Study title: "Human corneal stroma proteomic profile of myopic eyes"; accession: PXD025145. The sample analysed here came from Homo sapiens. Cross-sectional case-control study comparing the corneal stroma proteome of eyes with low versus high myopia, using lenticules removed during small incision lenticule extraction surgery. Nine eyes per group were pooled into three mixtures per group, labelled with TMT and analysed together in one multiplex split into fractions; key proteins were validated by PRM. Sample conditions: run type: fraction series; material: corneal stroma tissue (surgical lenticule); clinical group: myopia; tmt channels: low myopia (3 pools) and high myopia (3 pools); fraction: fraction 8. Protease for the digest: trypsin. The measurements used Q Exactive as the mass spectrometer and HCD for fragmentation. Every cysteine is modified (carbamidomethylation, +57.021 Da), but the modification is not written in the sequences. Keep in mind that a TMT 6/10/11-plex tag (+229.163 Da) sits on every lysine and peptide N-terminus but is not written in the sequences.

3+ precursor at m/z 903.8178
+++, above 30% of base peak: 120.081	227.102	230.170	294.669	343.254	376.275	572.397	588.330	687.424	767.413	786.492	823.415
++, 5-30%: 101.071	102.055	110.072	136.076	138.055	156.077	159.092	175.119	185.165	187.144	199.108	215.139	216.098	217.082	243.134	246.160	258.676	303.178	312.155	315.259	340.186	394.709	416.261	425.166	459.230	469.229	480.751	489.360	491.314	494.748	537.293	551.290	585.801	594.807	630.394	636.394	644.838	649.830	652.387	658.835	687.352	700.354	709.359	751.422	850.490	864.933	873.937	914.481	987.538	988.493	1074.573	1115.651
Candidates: {"SRDAEEAISQTIDTIVDM[Oxidation]IK": "99%"}
PTMs: oxidation on M18; Chemical formula: C109[13C]8H199N27[15N]2O41S; Monoisotopic mass: 2708.4308 Da; Share of listed intensity explained: 50%; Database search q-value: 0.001; Termini: one end was not made by the enzyme; Order taken from the database: S1-D3, A4-E5, I12-D13
Peaks accounted for: 101.071 is imm(Q), 102.055 is imm(E), 230.170 is whole tag, 294.669 is b3++, 376.275 is y1, 394.709 is b5++, 459.230 is b6++, 489.360 is y2, 494.748 is b7++, 551.290 is b8++, 572.397 is y3-CH4SO, 585.801 is b9-H2O++, 588.330 is b3, 594.807 is b9++, 636.394 is y3, 649.830 is b10-H2O++, 658.835 is b10++, 687.424 is y4-CH4SO, 700.354 is b11-H2O++, 709.359 is b11++, 751.422 is y4, 786.492 is y5-CH4SO, 823.415 is b13++, 850.490 is y5, 864.933 is b14-H2O++, 873.937 is b14++, 988.493 is b7, 1115.651 is y8-CH4SO